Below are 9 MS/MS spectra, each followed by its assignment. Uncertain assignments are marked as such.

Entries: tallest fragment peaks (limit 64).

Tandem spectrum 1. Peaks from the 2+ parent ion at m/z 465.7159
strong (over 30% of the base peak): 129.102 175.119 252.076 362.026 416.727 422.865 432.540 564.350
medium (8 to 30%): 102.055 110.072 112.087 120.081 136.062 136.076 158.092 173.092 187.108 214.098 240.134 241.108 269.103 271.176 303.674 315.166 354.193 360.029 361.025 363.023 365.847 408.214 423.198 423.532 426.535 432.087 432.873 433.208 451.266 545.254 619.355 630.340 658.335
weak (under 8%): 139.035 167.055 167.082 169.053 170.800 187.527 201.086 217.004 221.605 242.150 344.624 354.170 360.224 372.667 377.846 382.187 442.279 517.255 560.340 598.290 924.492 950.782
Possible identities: no peptide assigned

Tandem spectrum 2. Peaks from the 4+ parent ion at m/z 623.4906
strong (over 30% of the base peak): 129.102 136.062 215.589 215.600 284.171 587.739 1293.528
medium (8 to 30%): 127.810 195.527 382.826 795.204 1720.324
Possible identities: unassigned

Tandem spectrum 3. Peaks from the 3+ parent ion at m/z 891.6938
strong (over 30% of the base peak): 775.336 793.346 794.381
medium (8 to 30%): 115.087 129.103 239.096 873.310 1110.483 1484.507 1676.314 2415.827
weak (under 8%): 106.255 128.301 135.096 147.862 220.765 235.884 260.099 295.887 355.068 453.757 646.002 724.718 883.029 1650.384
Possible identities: no confident match

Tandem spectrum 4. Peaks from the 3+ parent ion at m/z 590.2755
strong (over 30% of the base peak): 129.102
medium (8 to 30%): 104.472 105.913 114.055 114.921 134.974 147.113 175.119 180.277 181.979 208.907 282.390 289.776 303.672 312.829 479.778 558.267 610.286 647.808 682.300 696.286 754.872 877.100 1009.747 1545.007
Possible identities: unassigned

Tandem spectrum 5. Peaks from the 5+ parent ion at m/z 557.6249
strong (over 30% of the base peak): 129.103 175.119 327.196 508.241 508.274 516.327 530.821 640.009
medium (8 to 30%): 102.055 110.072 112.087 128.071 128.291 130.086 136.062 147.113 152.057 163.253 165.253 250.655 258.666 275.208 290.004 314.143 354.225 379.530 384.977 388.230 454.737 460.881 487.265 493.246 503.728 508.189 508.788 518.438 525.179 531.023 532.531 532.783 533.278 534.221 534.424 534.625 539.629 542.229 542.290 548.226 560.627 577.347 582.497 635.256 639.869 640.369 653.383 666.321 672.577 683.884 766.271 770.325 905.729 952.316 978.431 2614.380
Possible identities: none found

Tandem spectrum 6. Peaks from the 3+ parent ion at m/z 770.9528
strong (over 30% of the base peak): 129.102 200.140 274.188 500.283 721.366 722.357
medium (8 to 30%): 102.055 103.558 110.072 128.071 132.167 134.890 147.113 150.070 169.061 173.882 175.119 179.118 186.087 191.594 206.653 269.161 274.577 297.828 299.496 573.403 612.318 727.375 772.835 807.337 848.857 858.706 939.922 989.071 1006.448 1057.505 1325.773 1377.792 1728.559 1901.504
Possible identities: none found

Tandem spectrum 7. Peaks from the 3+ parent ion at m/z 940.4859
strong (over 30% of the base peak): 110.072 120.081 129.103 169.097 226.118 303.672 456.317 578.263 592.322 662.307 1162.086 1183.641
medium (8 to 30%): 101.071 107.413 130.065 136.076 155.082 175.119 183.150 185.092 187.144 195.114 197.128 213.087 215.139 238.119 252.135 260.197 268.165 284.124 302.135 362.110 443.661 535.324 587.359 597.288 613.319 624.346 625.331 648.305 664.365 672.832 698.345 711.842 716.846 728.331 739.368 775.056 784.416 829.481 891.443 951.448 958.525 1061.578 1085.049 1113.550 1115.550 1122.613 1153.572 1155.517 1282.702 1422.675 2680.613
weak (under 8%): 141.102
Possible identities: none found

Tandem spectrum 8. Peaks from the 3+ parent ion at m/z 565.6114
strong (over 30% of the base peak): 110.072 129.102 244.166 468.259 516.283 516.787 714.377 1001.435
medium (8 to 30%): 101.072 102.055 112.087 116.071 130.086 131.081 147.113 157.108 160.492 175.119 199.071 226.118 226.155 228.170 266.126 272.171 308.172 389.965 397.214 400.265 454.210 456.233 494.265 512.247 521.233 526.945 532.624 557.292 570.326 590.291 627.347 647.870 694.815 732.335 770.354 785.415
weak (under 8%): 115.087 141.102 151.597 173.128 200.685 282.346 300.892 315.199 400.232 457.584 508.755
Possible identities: unassigned

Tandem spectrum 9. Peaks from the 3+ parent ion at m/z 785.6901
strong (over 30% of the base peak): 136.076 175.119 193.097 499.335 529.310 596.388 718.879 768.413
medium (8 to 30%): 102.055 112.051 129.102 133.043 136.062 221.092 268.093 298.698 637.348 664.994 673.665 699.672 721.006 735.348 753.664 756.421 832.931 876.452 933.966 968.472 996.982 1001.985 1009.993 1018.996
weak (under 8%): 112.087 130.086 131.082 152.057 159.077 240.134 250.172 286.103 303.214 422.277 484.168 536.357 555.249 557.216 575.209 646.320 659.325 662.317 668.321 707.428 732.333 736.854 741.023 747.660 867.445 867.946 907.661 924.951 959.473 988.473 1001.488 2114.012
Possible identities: {"GYTS(ph)DSEVYTDHGRPGKIHR": "more likely than not", "GYTSDS(ph)EVYTDHGRPGKIHR": "less likely"}
The peaks do not settle the modification site.
Protein: Golgi-specific brefeldin A-resistance guanine nucleotide exchange factor 1 (GBF1, Q92538)
Interpreted peaks, taking the likeliest candidate: y_9²⁺ 529.310, imm(Y) 136.076, y_12²⁺ 718.879, a_2 193.097, y_1 175.119, y_13²⁺ 768.413, y_15²⁺ 876.452, y_11²⁺ 637.348, y_14²⁺ 832.931, y_17-H3PO4²⁺ 968.472, b_2 221.092, imm(E) 102.055, y_16²⁺ 933.966, y_18-H3PO4²⁺ 1018.996, y_6 707.428, y_16-H2O²⁺ 924.951, y_15-NH3²⁺ 867.946, imm(R-NH3) 112.087, y_15-H2O²⁺ 867.445

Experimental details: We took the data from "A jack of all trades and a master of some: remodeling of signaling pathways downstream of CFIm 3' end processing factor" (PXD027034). The sample was sourced from Homo sapiens. Mass spectrometer: Q Exactive HF.